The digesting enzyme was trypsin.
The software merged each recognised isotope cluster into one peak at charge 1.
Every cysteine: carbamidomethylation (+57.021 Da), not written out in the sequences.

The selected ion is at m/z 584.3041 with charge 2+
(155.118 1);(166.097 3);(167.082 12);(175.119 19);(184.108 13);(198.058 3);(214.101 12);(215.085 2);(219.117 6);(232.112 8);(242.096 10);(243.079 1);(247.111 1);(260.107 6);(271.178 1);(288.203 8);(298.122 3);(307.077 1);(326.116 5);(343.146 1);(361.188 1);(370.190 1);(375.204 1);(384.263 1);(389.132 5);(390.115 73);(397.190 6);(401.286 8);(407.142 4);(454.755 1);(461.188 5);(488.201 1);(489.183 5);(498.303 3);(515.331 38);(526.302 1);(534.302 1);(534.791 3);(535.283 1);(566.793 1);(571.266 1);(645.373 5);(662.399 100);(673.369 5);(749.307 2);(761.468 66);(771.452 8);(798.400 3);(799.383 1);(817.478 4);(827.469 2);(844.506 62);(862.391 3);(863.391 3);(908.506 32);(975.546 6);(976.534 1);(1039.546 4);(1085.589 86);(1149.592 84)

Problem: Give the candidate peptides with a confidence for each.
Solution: QMM[Oxidation]VFNLIR
Chance of being right: 99%

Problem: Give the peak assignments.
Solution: y1 (175.12); internal M[Oxidation]V-CO (219.12); a2 (232.11); b2-H2O (242.10); b2-NH3 (243.08); internal M[Oxidation]V (247.11); b2 (260.11); y2-NH3 (271.18); y2 (288.20); b3-CH4SO (343.15); internal VFN (361.19); internal FNL (375.20); y3-NH3 (384.26); b3-H2O (389.13); b3-NH3 (390.12); y3 (401.29); b3 (407.14); y7++ (454.76); b4-H2O (488.20); b4-NH3 (489.18); y4-NH3 (498.30); y4 (515.33); y5-NH3 (645.37); y5 (662.40); b6-H2O (749.31); y6 (761.47); y7-CH4SO (844.51); b7-H2O (862.39); b7-H2O iso1 (863.39); y7 (908.51); y8-CH4SO (975.55); y8 (1039.55)

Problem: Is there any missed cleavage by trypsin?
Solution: The peptide contains none.

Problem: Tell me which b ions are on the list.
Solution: b2 and b3.

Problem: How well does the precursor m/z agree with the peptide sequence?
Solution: Since the calculated m/z is 584.3043, the error works out to -0.3 ppm.

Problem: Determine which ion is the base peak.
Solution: The ion y5 gives the peak at m/z 662.399; it corresponds to the last 5 residues (FNLIR), charge 1+.